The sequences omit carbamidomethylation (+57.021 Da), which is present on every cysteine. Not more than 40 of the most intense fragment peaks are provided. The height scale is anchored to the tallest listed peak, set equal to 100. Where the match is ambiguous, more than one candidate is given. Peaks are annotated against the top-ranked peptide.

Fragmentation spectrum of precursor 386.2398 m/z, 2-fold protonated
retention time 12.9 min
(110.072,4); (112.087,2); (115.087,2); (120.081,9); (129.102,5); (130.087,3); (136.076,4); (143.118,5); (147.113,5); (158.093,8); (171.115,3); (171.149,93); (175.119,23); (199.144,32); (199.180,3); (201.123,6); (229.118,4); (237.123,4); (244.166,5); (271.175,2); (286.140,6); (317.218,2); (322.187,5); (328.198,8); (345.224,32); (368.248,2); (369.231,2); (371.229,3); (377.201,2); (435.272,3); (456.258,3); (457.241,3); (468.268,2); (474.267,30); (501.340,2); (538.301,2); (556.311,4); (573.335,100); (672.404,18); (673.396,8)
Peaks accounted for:
175.119	y1 +R
345.224	y3 +GL
474.267	y4 +E
573.335	y5 +V
672.404	y6 +V
199.144	b2 +VV
158.093	y1-NH3
271.175	y2-NH3
328.198	y3-NH3
456.258	y4-H2O
457.241	y4-NH3
556.311	y5-NH3
171.149	a2
201.123	VE-CO internal
229.118	VE internal
286.140	VEG internal
112.087	imm. R-NH3
Rank 1: VVVEGLR
Posterior probability: 99%
Mods: none
Molecular formula: C34H62N10O10
Bonds covered: 5 of 6
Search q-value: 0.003
Protein: Large ribosomal subunit protein uL16 (RPL10, P41805)
Position in protein: 147-153
Organism: Saccharomyces cerevisiae
Precursor neutral mass: 770.465 Da
Residues the ladder does not order: G5-L6

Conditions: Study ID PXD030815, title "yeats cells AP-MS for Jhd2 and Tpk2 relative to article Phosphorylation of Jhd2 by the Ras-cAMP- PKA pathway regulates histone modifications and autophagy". Sample: Saccharomyces cerevisiae. Sample details: material: affinity-purified protein complexes from cell lysate; medium: YPD rich medium; time: grown to OD600 1.0; extract: anti-FLAG or IgG bead affinity purification, on-bead trypsin digest. Digestion of the proteins employed trypsin. Peptides were fragmented with HCD and the spectra were recorded on Q Exactive HF.